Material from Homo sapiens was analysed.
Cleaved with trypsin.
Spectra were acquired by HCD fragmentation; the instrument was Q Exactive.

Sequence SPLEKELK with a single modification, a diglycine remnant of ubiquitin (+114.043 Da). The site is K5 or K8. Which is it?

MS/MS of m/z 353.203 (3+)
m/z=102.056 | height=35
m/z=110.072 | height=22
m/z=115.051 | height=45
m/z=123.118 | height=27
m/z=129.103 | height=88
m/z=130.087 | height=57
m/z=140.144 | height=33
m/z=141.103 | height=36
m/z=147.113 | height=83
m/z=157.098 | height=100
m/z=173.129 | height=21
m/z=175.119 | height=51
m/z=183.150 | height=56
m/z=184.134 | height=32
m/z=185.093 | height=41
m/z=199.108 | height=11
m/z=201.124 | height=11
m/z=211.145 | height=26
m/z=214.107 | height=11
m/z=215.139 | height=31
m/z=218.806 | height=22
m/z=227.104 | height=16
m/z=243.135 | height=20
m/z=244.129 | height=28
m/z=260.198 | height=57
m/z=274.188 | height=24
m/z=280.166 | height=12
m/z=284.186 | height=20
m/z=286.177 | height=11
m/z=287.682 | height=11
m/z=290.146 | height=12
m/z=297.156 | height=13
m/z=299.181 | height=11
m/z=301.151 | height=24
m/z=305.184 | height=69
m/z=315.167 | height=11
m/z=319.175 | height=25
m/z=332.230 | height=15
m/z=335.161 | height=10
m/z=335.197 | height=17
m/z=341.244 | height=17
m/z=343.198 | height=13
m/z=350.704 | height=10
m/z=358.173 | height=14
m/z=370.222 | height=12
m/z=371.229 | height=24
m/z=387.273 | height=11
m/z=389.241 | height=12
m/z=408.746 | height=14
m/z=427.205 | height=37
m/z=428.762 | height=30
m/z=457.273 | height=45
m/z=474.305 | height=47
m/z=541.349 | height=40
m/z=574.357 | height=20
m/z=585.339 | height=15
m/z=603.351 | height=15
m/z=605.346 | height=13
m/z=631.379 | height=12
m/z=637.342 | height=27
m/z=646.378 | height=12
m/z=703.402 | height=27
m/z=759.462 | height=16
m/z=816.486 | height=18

It sits on K5: SPLEK(+114.04)ELK. Agreement with y1 at 147.113, y2 at 260.198 and y3 at 389.241 is found for K5 but not for K8.

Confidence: 0.99
Fragment assignments:
* 102.056 = immonium E
* 129.103 = y1-H2O
* 130.087 = y1-NH3
* 147.113 = y1
* 157.098 = a2
* 185.093 = b2
* 260.198 = y2
* 280.166 = b3-H2O
* 371.229 = y3-H2O
* 389.241 = y3
* 631.379 = y4